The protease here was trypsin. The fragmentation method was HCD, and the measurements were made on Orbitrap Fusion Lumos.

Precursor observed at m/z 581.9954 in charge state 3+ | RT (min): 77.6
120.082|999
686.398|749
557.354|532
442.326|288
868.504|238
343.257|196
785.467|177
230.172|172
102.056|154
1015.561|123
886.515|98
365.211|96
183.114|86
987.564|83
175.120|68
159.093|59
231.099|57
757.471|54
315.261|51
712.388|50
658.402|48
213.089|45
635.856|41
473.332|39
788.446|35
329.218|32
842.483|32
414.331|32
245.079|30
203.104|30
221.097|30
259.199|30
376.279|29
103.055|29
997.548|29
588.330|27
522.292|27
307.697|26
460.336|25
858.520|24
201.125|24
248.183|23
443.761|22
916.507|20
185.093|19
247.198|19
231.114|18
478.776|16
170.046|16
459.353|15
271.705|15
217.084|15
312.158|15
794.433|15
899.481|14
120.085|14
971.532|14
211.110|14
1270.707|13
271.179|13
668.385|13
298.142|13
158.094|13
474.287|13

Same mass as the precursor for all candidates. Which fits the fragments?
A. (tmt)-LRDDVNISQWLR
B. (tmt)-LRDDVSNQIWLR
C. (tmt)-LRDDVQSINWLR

C ((tmt)-LRDDVQSINWLR).

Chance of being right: 99%
Fragment assignments:
175.120	y1
474.287	y3
588.330	y4
788.446	y6
916.507	y7
343.257	b1
307.697	b3++
365.211	b4++
478.776	b6++
522.292	b7++
1270.707	b9
635.856	b9++
158.094	y1-NH3
271.179	y2-NH3
899.481	y7-NH3
712.388	b4-NH3
315.261	a1
159.093	immonium W
230.172	cleaved tag